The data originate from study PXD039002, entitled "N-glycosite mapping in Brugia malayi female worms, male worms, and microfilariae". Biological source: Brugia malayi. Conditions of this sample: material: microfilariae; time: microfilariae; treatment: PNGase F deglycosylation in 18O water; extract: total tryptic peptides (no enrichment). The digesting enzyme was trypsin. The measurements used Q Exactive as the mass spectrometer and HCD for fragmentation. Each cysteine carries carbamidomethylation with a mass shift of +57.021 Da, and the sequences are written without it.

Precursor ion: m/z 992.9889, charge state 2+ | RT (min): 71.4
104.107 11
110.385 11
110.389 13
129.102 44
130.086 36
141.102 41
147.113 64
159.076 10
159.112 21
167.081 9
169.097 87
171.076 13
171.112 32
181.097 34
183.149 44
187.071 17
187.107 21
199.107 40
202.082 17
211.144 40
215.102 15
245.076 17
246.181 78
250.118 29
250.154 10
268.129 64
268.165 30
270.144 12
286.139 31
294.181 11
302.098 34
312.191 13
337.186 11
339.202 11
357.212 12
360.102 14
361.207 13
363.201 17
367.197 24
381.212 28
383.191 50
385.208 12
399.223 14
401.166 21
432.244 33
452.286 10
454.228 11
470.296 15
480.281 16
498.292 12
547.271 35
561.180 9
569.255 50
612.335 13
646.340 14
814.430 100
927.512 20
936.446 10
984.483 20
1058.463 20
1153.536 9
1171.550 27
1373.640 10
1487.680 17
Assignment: LPTSVNSDEDIPAVDADVK (confidence 99%)
Theoretical neutral mass: 1983.9637 Da; Precursor error: -0.2 ppm; Intensity explained: 86%; Bonds covered: 14 of 18; Measured neutral mass: 1983.963 Da
Peak identities:
m/z 129.102: y1-H2O
m/z 130.086: y1-NH3
m/z 141.102: internal-PA-CO
m/z 147.113: y1
m/z 159.076: internal-DA-CO
m/z 159.112: internal-SV-CO
m/z 169.097: internal-PA
m/z 171.112: internal-AV
m/z 181.097: internal-PT-H2O
m/z 183.149: a2
m/z 187.071: internal-DA
m/z 187.107: internal-SV
m/z 199.107: internal-PT
m/z 202.082: internal-NS
m/z 211.144: b2
m/z 215.102: internal-VD
m/z 245.076: internal-DE
m/z 246.181: y2
m/z 268.129: internal-PTS-H2O
m/z 268.165: internal-PAV
m/z 286.139: internal-PTS
m/z 294.181: b3-H2O
m/z 302.098: internal-DAD
m/z 312.191: b3
m/z 360.102: internal-DED
m/z 361.207: y3
m/z 381.212: b4-H2O
m/z 383.191: internal-PAVD
m/z 385.208: internal-PTSV
m/z 399.223: b4
m/z 401.166: internal-VDAD
m/z 432.244: y4
m/z 454.228: internal-PAVDA
m/z 470.296: a5
m/z 480.281: b5-H2O
m/z 498.292: b5
m/z 547.271: y5
m/z 569.255: internal-PAVDAD
m/z 612.335: b6
m/z 646.340: y6
m/z 814.430: y8
m/z 927.512: y9
m/z 936.446: y18^2
m/z 1058.463: b10
m/z 1153.536: b11-H2O
m/z 1171.550: b11
m/z 1373.640: y13
m/z 1487.680: y14